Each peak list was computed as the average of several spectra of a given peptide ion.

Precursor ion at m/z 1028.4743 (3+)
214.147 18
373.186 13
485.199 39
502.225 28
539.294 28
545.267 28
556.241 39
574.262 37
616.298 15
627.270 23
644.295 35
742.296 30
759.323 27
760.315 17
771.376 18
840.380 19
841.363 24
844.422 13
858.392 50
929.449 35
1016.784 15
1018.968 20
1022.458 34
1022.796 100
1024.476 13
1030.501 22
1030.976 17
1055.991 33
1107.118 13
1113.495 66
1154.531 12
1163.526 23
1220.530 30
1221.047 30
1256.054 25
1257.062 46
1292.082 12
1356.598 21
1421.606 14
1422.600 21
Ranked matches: {"QLMEAADVDGN[Deamidated]GTIDYAEFISATMHLNR": "very likely"}
Modified residues: deamidation on N11
Molecular formula: C131H203N35O47S2
Theoretical neutral mass: 3082.4012 Da
Explained intensity: 75%
Bond coverage: 11 of 27
Order not fixed by the main ion series: Q1-L2, G10-I20, S21-A22, T23-M24, H25-R28
Peak annotations: a2 at 214.147 | b3 at 373.186 | b4-NH3 at 485.199 | b4 at 502.225 | y4 at 539.294 | b5-NH3 at 556.241 | a6 at 616.298 | b6-NH3 at 627.270 | b6 at 644.295 | b7-NH3 at 742.296 | b7 at 759.323 | b7 isotope at 760.315 | y6 at 771.376 | b8-H2O at 840.380 | b8-NH3 at 841.363 | b8 at 858.392 | y8 at 929.449 | y18-NH3 2+ at 1018.968 | prec-H2O 3+ at 1022.458 | prec-NH3 3+ at 1022.796 | y19 2+ at 1055.991 | y20 2+ at 1113.495 | y21-NH3 2+ at 1154.531 | y22 2+ at 1220.530 | y22 2+ isotope at 1221.047 | y23 2+ at 1256.054 | y26 2+ at 1421.606

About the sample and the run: In terms of species, the sample is from Zea mays. Spectra were acquired by CID fragmentation.